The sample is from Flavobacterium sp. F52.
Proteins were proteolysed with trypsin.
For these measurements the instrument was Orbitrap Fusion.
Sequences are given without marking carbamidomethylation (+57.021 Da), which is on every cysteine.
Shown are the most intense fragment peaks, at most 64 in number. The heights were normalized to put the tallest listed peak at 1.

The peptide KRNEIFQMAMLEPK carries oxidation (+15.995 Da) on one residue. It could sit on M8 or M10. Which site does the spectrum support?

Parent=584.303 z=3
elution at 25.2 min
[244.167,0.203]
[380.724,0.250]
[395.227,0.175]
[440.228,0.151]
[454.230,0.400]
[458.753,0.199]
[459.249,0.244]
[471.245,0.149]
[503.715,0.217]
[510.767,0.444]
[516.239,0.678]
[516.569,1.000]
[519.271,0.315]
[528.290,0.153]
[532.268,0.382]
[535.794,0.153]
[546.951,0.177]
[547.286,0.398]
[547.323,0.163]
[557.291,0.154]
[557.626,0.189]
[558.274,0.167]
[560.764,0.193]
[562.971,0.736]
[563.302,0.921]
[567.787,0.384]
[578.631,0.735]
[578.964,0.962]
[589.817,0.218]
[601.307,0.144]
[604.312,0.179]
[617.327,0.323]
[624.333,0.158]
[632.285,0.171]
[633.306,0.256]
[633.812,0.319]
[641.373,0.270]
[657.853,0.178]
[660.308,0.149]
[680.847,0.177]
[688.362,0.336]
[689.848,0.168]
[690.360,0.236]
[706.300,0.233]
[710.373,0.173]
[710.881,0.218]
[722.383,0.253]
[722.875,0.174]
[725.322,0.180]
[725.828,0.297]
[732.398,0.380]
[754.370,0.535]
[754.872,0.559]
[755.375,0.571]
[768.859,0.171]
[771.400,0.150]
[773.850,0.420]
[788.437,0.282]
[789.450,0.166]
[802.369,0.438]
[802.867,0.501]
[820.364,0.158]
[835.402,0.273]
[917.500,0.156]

On the basis of b8++ at 532.268, b9++ at 567.787 and y6+ at 688.362, the site that fits is M8, not M10. The site of modification is M8; the peptide is KRNEIFQM(+15.99)AMLEPK.

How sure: 99%
Identified fragments: 244.167 -> y2+, 458.753 -> b7++, 528.290 -> b4+, 532.268 -> b8++, 562.971 -> precursor-CH4SO+++, 563.302 -> precursor-CH4SO+++ M+1, 567.787 -> b9++, 578.631 -> precursor-NH3+++, 578.964 -> precursor-NH3+++ M+1, 617.327 -> y5+, 633.306 -> b10++, 633.812 -> b10++ M+1, 641.373 -> b5+, 680.847 -> b11-H2O++, 688.362 -> y6+, 689.848 -> b11++, 754.370 -> b12++, 754.872 -> b12++ M+1, 755.375 -> b12++ M+2, 771.400 -> b6-NH3+, 788.437 -> b6+, 835.402 -> y7+